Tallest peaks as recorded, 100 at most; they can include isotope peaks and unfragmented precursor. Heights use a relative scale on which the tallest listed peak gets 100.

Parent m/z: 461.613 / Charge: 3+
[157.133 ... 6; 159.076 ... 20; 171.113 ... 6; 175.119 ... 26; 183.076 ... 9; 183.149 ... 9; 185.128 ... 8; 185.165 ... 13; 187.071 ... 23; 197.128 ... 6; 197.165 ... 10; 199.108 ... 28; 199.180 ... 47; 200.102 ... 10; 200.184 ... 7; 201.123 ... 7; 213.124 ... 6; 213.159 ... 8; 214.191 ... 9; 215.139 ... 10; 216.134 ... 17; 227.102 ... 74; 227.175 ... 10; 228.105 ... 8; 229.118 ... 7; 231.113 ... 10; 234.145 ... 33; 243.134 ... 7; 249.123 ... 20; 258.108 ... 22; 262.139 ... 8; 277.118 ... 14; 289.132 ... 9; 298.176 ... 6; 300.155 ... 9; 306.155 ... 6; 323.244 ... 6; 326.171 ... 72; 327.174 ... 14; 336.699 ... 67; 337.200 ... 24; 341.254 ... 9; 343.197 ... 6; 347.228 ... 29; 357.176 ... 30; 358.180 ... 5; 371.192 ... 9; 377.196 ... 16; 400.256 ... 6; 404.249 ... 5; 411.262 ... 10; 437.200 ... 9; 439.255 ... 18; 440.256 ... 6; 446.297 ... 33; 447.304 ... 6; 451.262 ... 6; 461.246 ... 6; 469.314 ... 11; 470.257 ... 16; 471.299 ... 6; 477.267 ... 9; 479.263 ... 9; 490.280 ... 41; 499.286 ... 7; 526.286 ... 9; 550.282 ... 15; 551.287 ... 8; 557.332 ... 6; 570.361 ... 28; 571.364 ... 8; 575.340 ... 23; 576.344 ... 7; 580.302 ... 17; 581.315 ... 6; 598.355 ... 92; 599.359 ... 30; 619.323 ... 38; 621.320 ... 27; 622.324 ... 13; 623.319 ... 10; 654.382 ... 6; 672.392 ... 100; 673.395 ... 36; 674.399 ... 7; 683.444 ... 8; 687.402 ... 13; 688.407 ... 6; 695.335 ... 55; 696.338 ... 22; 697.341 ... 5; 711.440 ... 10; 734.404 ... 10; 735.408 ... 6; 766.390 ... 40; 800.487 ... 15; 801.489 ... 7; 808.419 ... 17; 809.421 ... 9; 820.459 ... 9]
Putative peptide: KIVAGEIPEVLSK (confidence 0.99)
PTMs: none | Elemental formula: C63H111N15O19 | Cleavages seen: 8 of 12 | Protein match: ATP-dependent Clp protease, ATP-binding subunit ClpA (clpA, Q5LNN4) | Location: 242-254 | Taxon: Ruegeria pomeroyi | Observed mass: 1381.817 Da | Order not fixed by the main ion series: K1-V3, A4-G5, S12-K13
Annotated peaks: 214.19 [a2], 215.14 [y4-NH3++], 216.13 [y2-H2O], 234.15 [y2], 258.11 [internal AGE], 300.16 [internal GEI], 323.24 [b3-H2O], 326.17 [internal PEV], 327.17 [internal PEV isotope], 336.70 [y6++], 337.20 [y6++ isotope], 341.25 [b3], 347.23 [y3], 357.18 [internal VAGE], 358.18 [internal VAGE isotope], 371.19 [internal AGEI], 439.26 [internal IPEV], 440.26 [internal IPEV isotope], 446.30 [y4], 447.30 [y4 isotope], 469.31 [b5], 477.27 [y9-H2O++], 526.29 [internal PEVLS], 557.33 [y5-H2O], 570.36 [a6], 571.36 [a6 isotope], 575.34 [y5], 576.34 [y5 isotope], 598.36 [b6], 599.36 [b6 isotope], 654.38 [y6-H2O], 672.39 [y6], 673.40 [y6 isotope], 674.40 [y6 2nd isotope], 683.44 [a7], 711.44 [b7]

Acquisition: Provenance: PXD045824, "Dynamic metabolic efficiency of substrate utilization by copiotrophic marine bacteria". Species in the dataset: Alteromonas macleodii and Ruegeria pomeroyi DSS-3. The sample: strain: DSS-3; material: cells; medium: glucose + acetate. Protease used: trypsin. The instrument in this experiment was Orbitrap Fusion.